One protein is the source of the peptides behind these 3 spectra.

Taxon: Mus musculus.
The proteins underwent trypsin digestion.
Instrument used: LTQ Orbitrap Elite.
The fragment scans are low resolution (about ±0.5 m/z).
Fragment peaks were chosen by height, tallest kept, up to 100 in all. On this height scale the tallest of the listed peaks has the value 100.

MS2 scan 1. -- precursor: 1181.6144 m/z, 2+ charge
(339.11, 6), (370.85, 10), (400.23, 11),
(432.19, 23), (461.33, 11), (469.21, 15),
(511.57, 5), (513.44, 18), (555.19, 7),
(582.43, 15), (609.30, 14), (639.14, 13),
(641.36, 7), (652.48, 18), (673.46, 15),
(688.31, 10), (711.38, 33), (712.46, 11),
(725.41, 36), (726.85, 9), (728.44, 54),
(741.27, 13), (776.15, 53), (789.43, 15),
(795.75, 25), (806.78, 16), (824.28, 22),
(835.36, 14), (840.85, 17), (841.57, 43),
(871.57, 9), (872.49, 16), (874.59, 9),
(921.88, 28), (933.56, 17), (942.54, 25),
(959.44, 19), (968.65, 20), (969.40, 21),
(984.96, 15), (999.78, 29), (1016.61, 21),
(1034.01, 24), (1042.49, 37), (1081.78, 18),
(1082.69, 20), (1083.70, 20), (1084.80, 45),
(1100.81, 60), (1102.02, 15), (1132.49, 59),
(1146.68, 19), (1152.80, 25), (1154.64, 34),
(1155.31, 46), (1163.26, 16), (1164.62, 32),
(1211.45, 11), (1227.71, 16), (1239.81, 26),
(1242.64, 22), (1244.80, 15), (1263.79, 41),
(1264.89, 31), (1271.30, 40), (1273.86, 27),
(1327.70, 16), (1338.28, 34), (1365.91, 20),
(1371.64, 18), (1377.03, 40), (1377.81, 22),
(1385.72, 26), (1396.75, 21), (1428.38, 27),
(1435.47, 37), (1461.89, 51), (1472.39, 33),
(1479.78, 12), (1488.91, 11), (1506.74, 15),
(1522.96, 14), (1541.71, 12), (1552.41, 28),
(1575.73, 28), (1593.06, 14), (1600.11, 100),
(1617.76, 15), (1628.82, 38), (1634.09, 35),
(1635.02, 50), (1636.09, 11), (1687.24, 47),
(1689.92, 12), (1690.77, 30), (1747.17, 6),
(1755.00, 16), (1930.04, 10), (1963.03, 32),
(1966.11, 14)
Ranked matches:
#1 LNTSEALQELYTGTISQISSAK[Label:13C(6)15N(2)]	99%
Marked peaks: {"400.23": "y4", "513.44": "y5", "641.36": "y6", "728.44": "y7", "841.57": "y8", "942.54": "y9", "968.65": "b9-H2O", "999.78": "y10", "1081.78": "b10-H2O", "1082.69": "b10-NH3 or y11-H2O", "1083.70": "y11-NH3", "1100.81": "y11", "1244.80": "b11-H2O", "1263.79": "y12", "1264.89": "y12 isotope", "1377.03": "y13", "1488.91": "y14-NH3", "1634.09": "y15", "1635.02": "b15", "1636.09": "b15 isotope", "1747.17": "y16", "1930.04": "y18-NH3", "1963.03": "b18"}

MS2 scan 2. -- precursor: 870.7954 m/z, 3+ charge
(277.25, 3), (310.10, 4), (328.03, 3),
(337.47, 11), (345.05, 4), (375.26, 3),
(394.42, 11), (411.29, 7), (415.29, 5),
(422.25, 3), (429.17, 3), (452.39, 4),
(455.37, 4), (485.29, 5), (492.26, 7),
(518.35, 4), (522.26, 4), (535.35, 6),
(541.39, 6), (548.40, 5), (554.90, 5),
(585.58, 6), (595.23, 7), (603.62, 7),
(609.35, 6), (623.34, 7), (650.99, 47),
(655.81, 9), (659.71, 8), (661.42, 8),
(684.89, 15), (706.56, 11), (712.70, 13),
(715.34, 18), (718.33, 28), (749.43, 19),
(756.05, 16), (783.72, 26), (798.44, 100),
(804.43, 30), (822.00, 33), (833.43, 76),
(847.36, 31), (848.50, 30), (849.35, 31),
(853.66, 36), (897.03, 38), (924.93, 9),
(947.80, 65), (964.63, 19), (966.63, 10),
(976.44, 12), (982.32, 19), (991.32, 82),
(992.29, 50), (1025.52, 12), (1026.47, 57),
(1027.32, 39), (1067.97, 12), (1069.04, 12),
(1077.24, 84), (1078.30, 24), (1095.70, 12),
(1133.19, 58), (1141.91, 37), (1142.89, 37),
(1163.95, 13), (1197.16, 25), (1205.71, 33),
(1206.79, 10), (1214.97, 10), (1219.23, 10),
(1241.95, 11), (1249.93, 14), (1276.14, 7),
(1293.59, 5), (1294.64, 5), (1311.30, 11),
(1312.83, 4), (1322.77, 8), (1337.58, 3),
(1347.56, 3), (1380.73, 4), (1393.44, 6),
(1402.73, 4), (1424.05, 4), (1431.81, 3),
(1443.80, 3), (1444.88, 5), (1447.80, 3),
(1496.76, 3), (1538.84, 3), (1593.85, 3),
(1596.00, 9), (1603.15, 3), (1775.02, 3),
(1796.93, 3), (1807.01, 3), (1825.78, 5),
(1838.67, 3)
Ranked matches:
#1 LSQETASTVQK[Label:13C(6)15N(2)]EPLSSEIPR[Label:13C(6)15N(4)]PER[Label:13C(6)15N(4)]	99%
Marked peaks: {"394.42": "y6++", "411.29": "y3", "541.39": "b5-H2O", "650.99": "y11++", "655.81": "b12++", "684.89": "y18+++", "706.56": "y12-H2O++", "715.34": "y12++", "783.72": "y13++", "804.43": "b15++ or y21+++", "833.43": "y22+++", "847.36": "y14++", "897.03": "y15++", "947.80": "y16++", "982.32": "y17-H2O++", "991.32": "y17++", "1026.47": "y18++", "1077.24": "y19++", "1141.91": "y20++", "1205.71": "y21++", "1775.02": "y15-H2O"}

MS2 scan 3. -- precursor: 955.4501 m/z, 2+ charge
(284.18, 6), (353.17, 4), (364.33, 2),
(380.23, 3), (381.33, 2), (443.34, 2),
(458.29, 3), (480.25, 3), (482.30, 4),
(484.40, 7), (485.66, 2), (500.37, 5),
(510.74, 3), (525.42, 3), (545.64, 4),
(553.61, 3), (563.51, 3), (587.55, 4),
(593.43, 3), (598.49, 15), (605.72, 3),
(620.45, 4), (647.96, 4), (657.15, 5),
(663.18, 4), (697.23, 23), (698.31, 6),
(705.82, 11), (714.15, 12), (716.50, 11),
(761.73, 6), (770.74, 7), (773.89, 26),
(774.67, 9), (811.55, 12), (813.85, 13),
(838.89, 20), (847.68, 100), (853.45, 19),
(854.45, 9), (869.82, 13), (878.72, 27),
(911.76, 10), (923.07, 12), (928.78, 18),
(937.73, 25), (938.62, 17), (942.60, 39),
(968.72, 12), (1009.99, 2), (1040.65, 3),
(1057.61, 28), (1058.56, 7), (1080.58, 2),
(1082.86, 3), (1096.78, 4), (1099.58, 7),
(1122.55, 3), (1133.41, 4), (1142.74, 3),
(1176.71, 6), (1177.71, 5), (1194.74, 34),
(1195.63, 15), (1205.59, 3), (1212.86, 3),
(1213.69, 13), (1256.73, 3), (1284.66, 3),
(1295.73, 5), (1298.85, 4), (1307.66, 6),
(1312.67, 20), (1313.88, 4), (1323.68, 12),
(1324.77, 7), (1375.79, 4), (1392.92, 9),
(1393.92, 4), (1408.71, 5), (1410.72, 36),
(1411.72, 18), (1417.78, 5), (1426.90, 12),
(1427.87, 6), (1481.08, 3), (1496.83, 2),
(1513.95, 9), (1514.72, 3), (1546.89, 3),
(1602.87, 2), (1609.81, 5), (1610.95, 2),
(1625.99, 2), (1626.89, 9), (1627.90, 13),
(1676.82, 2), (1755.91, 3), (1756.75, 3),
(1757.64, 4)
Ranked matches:
#1 SEFK[Label:13C(6)15N(2)]SEHDMNVNSLEK[Label:13C(6)15N(2)]	99%
Marked peaks: {"284.18": "y2", "364.33": "b3", "380.23": "y3-NH3", "482.30": "b4-H2O", "484.40": "y4", "500.37": "b4", "598.49": "y5", "705.82": "y12++", "714.15": "b12++", "716.50": "b6", "773.89": "y13++", "811.55": "y7", "847.68": "y14++", "853.45": "b7", "854.45": "b7 isotope", "878.72": "b15++", "942.60": "y8", "1040.65": "y9-NH3", "1057.61": "y9", "1058.56": "y9 isotope", "1099.58": "b9", "1176.71": "y10-H2O", "1194.74": "y10", "1213.69": "b10", "1284.66": "a11", "1295.73": "b11-NH3", "1312.67": "b11", "1323.68": "y11", "1324.77": "y11 isotope", "1408.71": "b12-H2O", "1410.72": "y12", "1411.72": "y12 isotope", "1496.83": "b13-NH3", "1546.89": "y13", "1609.81": "b14-NH3", "1610.95": "b14-NH3 isotope", "1626.89": "b14", "1676.82": "y14-NH3", "1755.91": "b15", "1756.75": "b15 isotope"}

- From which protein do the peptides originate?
  Microtubule-actin cross-linking factor 1, isoforms 1/2/3/4 (Macf1, Q9QXZ0).